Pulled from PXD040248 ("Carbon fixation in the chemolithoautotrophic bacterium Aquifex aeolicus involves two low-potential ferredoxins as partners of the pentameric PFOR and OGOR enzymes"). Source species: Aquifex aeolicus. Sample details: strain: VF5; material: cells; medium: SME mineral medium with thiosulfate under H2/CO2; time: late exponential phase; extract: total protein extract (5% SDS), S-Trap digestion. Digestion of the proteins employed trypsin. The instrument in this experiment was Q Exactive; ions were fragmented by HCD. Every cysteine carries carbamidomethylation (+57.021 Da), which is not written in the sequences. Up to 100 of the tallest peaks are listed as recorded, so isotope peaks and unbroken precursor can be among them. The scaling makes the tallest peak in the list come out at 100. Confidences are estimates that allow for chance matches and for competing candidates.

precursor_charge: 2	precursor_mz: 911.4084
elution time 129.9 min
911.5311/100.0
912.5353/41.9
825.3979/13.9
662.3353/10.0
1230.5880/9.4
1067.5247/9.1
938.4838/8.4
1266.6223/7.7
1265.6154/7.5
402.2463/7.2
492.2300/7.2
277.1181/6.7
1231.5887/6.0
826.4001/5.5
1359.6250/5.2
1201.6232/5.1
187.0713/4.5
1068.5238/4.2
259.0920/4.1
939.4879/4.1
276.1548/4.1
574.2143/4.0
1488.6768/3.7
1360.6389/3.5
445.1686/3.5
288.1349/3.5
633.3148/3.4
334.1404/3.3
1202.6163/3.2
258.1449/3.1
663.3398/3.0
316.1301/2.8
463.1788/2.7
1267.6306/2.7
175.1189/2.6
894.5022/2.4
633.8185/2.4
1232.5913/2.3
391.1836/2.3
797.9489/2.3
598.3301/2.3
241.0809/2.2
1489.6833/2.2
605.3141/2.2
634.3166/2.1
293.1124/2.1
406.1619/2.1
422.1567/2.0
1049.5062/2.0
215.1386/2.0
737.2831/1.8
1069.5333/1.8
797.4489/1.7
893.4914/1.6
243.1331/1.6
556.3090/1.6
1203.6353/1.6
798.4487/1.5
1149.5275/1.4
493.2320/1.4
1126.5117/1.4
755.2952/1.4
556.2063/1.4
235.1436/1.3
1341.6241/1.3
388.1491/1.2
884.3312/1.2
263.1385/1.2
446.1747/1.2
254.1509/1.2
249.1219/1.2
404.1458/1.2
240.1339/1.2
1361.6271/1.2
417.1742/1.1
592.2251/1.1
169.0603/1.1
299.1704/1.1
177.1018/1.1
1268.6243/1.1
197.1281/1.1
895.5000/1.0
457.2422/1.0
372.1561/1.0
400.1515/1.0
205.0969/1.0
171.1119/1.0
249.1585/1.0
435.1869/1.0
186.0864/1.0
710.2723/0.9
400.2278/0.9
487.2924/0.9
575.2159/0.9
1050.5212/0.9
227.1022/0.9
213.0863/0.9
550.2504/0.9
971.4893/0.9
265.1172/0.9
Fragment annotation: 169.0603 [b2-H2O]; 171.1119 [internal GL]; 177.1018 [internal GF-CO]; 187.0713 [b2]; 197.1281 [internal LT-H2O]; 205.0969 [internal GF]; 215.1386 [internal LT]; 241.0809 [internal EE-H2O]; 243.1331 [internal EI]; 249.1219 [internal FE-CO]; 258.1449 [y2-H2O]; 259.0920 [internal EE]; 265.1172 [internal EY-CO]; 276.1548 [y2]; 277.1181 [internal FE]; 293.1124 [internal EY]; 316.1301 [b3-H2O]; 334.1404 [b3]; 388.1491 [internal FEE-H2O]; 391.1836 [y3]; 404.1458 [internal EEY-H2O]; 406.1619 [internal FEE]; 422.1567 [internal EEY]; 435.1869 [a4]; 445.1686 [b4-H2O]; 446.1747 [b4-H2O+i]; 463.1788 [b4]; 492.2300 [y4]; 493.2320 [y4+i]; 574.2143 [b5-H2O]; 575.2159 [b5-H2O+i]; 592.2251 [b5]; 605.3141 [y5]; 662.3353 [y6]; 663.3398 [y6+i]; 737.2831 [b6-H2O]; 755.2952 [b6]; 825.3979 [y7]; 826.4001 [y7+i]; 884.3312 [b7]; 938.4838 [y8]; 939.4879 [y8+i]; 1049.5062 [y9-H2O]; 1067.5247 [y9]; 1068.5238 [y9+i]; 1069.5333 [y9+2i]; 1230.5880 [y10]; 1231.5887 [y10+i]; 1232.5913 [y10+2i]; 1341.6241 [y11-H2O]; 1359.6250 [y11]; 1360.6389 [y11+i]; 1488.6768 [y12]; 1489.6833 [y12+i]
Candidates, best first:
1. EGFEEYEIYGLTDEK (confidence 99%)
Molecular formula: C82H116N16O31
Calculated monoisotopic mass: 1820.7992 Da
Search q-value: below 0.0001
Protein match: Lipid-A-disaccharide synthase (lpxB, O67420)
Protein positions: 23-37
Measured neutral mass: 1820.802 Da